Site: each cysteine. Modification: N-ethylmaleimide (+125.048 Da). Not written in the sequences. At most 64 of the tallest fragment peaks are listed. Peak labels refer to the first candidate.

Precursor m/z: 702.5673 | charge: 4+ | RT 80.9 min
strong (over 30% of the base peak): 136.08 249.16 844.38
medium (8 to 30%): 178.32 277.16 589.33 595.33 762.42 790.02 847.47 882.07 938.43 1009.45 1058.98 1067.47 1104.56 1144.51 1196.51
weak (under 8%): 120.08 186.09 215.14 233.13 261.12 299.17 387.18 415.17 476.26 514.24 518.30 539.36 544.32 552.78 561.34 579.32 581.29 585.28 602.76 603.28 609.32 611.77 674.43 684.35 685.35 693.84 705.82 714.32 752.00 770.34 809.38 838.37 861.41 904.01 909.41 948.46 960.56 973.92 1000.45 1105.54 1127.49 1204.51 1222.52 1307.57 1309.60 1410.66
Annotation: 120.08 -> imm. F, 136.08 -> imm. Y, 215.14 -> internal-TL, 249.16 -> a2, 277.16 -> b2, 415.17 -> internal-YGGH, 579.32 -> y4, 705.82 -> y11^2, 752.00 -> y18^3, 770.34 -> y12^2, 790.02 -> y20^3, 809.38 -> y6, 844.38 -> y21^3, 882.07 -> y22^3, 909.41 -> y14^2, 938.43 -> y7, 973.92 -> y15^2, 1000.45 -> y16-18^2, 1009.45 -> y16^2, 1058.98 -> y17^2, 1067.47 -> y8, 1127.49 -> y18^2, 1196.51 -> y9, 1309.60 -> y10, 1410.66 -> y11
Best candidate: YIYGGHVAEFMETLEEEDDERFK (prob. 99%)
Modified residues: none
Share of listed intensity explained: 58%
Observed mass: 2806.240 Da
Order not shown by the fragments: F10-M11, E20-K23

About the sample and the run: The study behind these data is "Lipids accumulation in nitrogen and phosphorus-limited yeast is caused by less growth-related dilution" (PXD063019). Species listed for the study: Yarrowia lipolytica and Rhodotorula toruloides. Sample conditions: strain: IFO0880; material: cells; method: label-free data-dependent acquisition, Orbitrap Fusion Lumos. Digested with trypsin. Fragmentation was carried out by HCD.